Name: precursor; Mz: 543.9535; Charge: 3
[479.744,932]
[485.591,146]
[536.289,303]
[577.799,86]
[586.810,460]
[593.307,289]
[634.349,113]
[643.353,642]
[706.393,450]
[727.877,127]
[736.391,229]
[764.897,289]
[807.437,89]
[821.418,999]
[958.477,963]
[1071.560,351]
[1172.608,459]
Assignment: TGWLTLHDLDGVFR
Estimated confidence: 99%
Share of listed intensity explained: 97% | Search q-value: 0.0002
Peak identities: 479.74 y8^2+, 536.29 y9^2+, 577.80 y10-H2O^2+, 586.81 y10^2+, 593.31 y5, 634.35 y11-H2O^2+, 643.35 y11^2+, 706.39 y6, 727.88 y12-NH3^2+, 736.39 y12^2+, 764.90 y13^2+, 821.42 y7, 958.48 y8, 1071.56 y9, 1172.61 y10

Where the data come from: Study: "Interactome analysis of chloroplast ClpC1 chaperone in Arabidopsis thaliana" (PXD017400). Taxonomy: Arabidopsis thaliana. In vivo substrate trapping of the chloroplast chaperone CLPC1 in Arabidopsis thaliana. Rosette leaf extracts from plants expressing STREPII-tagged CLPC1 wild type or a Walker B trap mutant were affinity purified and analysed by gel-slice LC-MS/MS to find enriched interactors. Conditions of this sample: material: rosette leaf, StrepTactin affinity eluate. The digest was prepared with trypsin. Tandem mass spectra were obtained on Q Exactive.